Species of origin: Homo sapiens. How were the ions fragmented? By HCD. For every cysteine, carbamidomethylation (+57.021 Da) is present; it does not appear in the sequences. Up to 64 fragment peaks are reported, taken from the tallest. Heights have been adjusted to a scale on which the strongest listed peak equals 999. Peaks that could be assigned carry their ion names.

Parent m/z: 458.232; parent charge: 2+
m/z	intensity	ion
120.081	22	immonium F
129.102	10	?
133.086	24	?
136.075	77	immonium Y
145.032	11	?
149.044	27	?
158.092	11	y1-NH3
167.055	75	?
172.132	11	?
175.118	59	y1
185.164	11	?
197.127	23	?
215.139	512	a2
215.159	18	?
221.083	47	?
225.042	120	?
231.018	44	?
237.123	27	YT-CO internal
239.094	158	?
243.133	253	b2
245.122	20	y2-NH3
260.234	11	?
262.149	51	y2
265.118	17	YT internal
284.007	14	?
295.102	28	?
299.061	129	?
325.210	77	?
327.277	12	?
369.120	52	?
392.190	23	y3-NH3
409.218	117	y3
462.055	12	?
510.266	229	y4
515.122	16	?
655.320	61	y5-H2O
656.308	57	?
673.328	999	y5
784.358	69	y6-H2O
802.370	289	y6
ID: LEYTFSR - 0.99
Modifications: none
Source protein: Sodium/potassium-transporting ATPase subunit beta-3 (ATP1B3, P54709)
Protein positions: 91-97
Taxon: Homo sapiens
Order taken from the database: none